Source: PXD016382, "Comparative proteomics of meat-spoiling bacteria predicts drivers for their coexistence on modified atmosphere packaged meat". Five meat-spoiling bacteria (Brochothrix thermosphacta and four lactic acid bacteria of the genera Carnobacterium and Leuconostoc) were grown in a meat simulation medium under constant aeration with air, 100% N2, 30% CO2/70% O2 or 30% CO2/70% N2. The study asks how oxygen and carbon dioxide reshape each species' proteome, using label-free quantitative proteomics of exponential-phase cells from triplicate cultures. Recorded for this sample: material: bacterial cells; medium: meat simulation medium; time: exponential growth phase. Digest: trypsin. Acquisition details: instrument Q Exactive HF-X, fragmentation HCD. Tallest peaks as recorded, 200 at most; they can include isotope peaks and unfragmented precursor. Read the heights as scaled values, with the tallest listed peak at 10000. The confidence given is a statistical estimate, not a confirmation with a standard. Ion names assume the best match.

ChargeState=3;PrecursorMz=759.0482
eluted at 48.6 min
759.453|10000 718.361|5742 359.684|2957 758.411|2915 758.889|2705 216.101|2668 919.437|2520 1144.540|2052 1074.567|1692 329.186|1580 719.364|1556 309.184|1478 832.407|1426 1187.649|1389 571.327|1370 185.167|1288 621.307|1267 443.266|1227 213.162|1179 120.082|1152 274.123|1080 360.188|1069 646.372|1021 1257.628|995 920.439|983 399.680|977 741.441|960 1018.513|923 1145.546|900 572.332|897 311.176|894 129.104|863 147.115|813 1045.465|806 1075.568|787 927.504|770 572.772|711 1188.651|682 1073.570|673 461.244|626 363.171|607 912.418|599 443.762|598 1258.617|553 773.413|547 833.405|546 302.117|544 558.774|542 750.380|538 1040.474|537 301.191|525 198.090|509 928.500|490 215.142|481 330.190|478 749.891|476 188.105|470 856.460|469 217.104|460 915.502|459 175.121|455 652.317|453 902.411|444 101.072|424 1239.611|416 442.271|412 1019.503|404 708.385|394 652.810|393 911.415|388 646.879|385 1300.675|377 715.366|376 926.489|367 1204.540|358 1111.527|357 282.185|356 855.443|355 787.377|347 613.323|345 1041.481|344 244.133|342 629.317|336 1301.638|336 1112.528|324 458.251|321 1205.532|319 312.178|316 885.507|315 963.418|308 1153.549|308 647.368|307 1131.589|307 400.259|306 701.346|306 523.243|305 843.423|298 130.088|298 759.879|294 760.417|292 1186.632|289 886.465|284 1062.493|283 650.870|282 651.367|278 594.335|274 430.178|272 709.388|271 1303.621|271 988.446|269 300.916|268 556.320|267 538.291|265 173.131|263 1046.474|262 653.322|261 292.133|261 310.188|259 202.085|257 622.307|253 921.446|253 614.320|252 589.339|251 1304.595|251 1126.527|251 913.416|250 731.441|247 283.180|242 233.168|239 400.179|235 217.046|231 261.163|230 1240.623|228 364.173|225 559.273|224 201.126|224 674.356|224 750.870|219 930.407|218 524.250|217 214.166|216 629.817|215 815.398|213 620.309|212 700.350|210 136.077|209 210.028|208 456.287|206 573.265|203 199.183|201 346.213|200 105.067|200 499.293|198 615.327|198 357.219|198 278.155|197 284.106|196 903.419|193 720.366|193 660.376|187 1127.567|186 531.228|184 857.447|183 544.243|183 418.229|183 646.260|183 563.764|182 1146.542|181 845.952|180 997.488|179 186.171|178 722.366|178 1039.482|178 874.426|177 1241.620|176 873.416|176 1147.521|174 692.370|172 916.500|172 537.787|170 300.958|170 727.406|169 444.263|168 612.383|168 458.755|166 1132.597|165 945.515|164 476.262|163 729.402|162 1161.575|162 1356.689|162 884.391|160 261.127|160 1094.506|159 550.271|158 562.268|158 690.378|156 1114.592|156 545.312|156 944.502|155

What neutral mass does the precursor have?
2274.123 Da, found by subtracting 1.00728 from the m/z and multiplying the difference by 3.

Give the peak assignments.
y1 +R at 175.12, y5 at 621.31, y6 +P at 718.36, y6++ at 359.68, y7 +N at 832.41, y8 +S at 919.44, y9 +V at 1018.51, y10 +L at 1131.59, b2 +DW at 302.12, b3 +Q at 430.18, b4 +T at 531.23, b5 +D at 646.26, b7 +KV at 873.42, b8 +N[+0.9840] at 988.45, b9 +G at 1045.47, b9++ at 523.24, b10 +V at 1144.54, b10++ at 572.77, b11 +L at 1257.63, b11++ at 629.32, b12 +V at 1356.69, b13++ +S at 722.37, y6-H2O at 700.35, y8-NH3 at 902.41, b2-H2O at 284.11, b10-H2O at 1126.53, b10-H2O++ at 563.76, b11-H2O at 1239.61, b11-H2O++ at 620.31, a2 at 274.12, int(PPYGE) at 544.24, immonium Q at 101.07, immonium Y at 136.08, y6++ M+1 at 360.19, y5 M+1 at 622.31, b11++ M+1 at 629.82, y6 M+1 at 719.36, y6 M+2 at 720.37, y7 M+1 at 833.41, b7 M+1 at 874.43, y8-NH3 M+1 at 903.42, y8 M+1 at 920.44, y8 M+2 at 921.45, b9 M+1 at 1046.47, y10 M+1 at 1132.60, b10 M+1 at 1145.55, b10 M+2 at 1146.54, b11-H2O M+1 at 1240.62, b11-H2O M+2 at 1241.62

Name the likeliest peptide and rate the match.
{"DWQTDKVN[+0.9840]GVLVSNPPYGER": "probable"}

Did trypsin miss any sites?
1 in total, after K6.

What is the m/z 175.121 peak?
At m/z 175.121: y1, corresponding to the last residue (R), charge 1+.

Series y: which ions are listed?
y1, y5, y6, y7, y8, y9 and y10.